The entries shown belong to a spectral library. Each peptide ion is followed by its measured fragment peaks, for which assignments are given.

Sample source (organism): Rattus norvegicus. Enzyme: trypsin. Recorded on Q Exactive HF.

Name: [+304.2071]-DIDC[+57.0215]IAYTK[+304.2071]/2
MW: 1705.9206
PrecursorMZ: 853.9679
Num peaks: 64
110.071 3
136.076 3 Y immonium
138.055 2
175.119 1
179.170 1
223.108 2
230.170 12
232.177 2
233.180 5
294.181 1
305.214 7 tag ion
322.176 2
323.225 6
348.257 1
388.289 4
389.149 1 internal IDC[+57.0215]
420.241 21 b1
451.320 19 y1
505.330 2 a2
533.325 6 b2
550.358 1
552.367 19 y2
554.292 2
620.394 1
631.349 1
648.352 24 b3
695.390 2
715.431 23 y3
717.373 4
780.387 8 a4
786.468 25 y4
808.383 25 b4
893.472 10 a5
899.552 6 y5
903.458 2 b5-H2O
921.467 23 b5
964.509 2 a6
992.504 35 b6
999.449 2
1014.470 1
1059.583 14 y6
1127.570 7 a7
1132.571 2
1155.568 19 b7
1174.610 7 y7
1212.594 2
1228.620 1 a8
1238.603 4 b8-H2O
1256.615 7 b8
1274.625 2
1287.696 7 y8
1384.671 1
1402.721 5
1474.757 3
1477.765 5
1528.776 4
1531.789 2
1532.790 6
1545.791 49
1549.803 15
1550.806 44
1659.913 5
1688.917 5
1706.927 100 precursor
Confidence: almost certain, 99%

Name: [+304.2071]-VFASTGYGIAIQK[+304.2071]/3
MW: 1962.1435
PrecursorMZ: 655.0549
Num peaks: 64
110.071 5
120.081 10 F immonium
136.076 56 Y immonium
143.118 7 internal GI-CO
157.061 5
157.134 11 internal IA-CO
171.113 4 internal GI
183.113 5
185.128 4 internal IA
193.097 5 internal GY-CO
197.128 4
221.092 6 internal GY
225.123 5
229.100 32
230.170 6
242.150 6 internal IQ
257.096 19
278.114 4 internal GYG
294.145 9
305.214 9 tag ion
358.143 4
376.288 4 a1
386.138 29
388.288 4
404.283 19 b1
440.283 3
451.320 61 y1
508.341 10
548.373 5
551.351 20 b2
561.368 14 y2-H2O
562.351 31 y2-NH3
579.378 66 y2
621.425 4
622.389 36 b3
691.410 13 b4-H2O
692.462 38 y3
703.393 3
709.420 18 b4
750.470 3
763.500 34 y4
769.369 5
774.447 19
792.458 16 b5-H2O
803.469 5
810.468 15 b5
831.468 8
849.479 41 b6-H2O
852.405 5
867.489 75 b6
933.606 4 y6
941.453 5
1002.558 9 a7
1010.475 4
1030.553 22 b7
1051.552 4
1059.579 6 a8
1069.566 8 b8-H2O
1087.575 100 b8
1101.485 3
1154.652 5
1172.664 3 a9
1200.657 7 b9
1271.696 7 b10
Confidence: almost certain, 99%

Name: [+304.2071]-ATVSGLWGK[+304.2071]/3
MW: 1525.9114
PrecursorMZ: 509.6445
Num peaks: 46
110.071 2
120.081 1
141.102 3
143.118 2
159.092 100 W immonium
169.097 1
170.060 20
187.086 4
199.086 2
227.082 2
230.170 8
232.177 1
233.180 3
238.661 1
270.145 1
272.176 1
305.214 7 tag ion
348.256 3 a1
376.251 17 b1
388.288 3
433.272 2
449.306 2 a2
451.320 20 y1
459.288 7 b2-H2O
477.299 36 b2
507.338 2
532.341 1
548.338 1
548.372 5 a3
558.357 5 b3-H2O
563.348 3
576.367 19 b3
627.379 1
635.405 2 a4
645.389 12 b4-H2O
663.399 21 b4
677.394 31 y3-NH3
692.424 4 a5
694.421 28 y3
702.410 22 b5-H2O
719.419 2
720.421 90 b5
805.509 20 a6
819.471 1
833.505 28 b6
1019.583 3 b7
Confidence: almost certain, 99%

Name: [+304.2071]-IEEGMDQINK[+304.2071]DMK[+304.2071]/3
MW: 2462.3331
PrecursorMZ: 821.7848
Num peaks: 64
110.071 5
120.081 4
136.076 3
138.055 3
230.170 11
232.177 3
233.180 6
305.214 9 tag ion
323.225 8
388.288 4
390.304 4 a1
404.283 5
418.298 9 b1
451.320 20 y1
480.256 3
497.283 17
547.340 5 b2
582.360 11 y2
676.384 5 b3
697.388 6 y3
703.467 3
711.437 7
733.405 3 b4
751.361 3
864.445 3 b5
979.473 13 b6
1017.609 3
1054.554 3
1083.598 3
1088.616 5
1107.528 7 b7
1147.656 7
1220.615 4 b8
1240.655 9
1243.732 9 y5
1311.731 3
1328.755 4
1334.658 3 b9
1356.821 3 y6
1482.792 19
1484.787 4
1484.875 5 y7
1487.809 32
1599.903 3 y8
1624.922 3
1642.929 100
1650.823 5
1703.837 3
1725.868 4
1763.907 6
1787.962 4 y10
1881.979 10 b11
2046.046 5 y12
2142.065 7
2147.053 3
2153.103 13
2159.133 4
2234.181 4
2285.182 11
2290.195 9
2302.201 28
2307.218 70
2445.323 6
2463.340 48 precursor
Confidence: almost certain, 99%